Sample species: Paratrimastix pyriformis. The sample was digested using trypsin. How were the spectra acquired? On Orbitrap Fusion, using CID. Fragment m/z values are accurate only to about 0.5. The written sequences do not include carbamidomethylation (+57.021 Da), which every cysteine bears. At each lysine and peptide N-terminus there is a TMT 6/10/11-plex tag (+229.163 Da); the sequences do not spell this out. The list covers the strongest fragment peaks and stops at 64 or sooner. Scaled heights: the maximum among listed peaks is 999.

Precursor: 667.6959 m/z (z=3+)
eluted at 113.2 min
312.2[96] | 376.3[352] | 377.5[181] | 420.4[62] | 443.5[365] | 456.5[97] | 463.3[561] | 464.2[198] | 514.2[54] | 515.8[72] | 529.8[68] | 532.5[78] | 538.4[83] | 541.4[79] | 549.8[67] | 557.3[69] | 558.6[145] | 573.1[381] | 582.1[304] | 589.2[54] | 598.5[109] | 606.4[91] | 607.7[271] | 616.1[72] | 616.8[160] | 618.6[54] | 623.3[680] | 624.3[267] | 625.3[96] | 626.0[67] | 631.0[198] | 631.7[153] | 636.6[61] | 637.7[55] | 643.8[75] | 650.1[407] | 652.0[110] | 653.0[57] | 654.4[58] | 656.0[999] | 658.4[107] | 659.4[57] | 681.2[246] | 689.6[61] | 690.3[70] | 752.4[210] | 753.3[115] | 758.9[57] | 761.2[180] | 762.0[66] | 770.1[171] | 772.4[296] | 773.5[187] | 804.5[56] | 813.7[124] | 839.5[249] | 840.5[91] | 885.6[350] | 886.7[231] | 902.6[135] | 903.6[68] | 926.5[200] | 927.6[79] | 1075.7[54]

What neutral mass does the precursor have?
Neutral mass: 2000.066 Da; formula: (m/z − 1.00728) × 3.

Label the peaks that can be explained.
376.3: y1
463.3: y2
623.3: y3
312.2: y3^2
752.4: y4
839.5: y5
420.4: y5^2
926.5: y6
557.3: b3
658.4: b4
772.4: b5
885.6: b6
443.5: b6^2
1075.7: b7
538.4: b7^2
582.1: b8^2
770.1: b11^2
813.7: b12^2
549.8: y7-H2O^2
573.1: b8-H2O^2
804.5: b12-H2O^2
464.2: y2+i
624.3: y3+i
659.4: b4+i
753.3: y4+i
840.5: y5+i
886.7: b6+i
927.6: y6+i

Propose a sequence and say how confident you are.
1. IITTNLW(kyn)SSECSK (probable, 90%)

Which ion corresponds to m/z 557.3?
What appears at m/z 557.3 is b3, namely the first 3 residues (IIT), charge 1+.

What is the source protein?
UDP-glucose 6-dehydrogenase (PAPYR_48, A0ABQ8UUQ9), residues 599 to 611 (shared; other genes: 1).

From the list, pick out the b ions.
b3, b4, b5, b6, b7, b8, b11 and b12.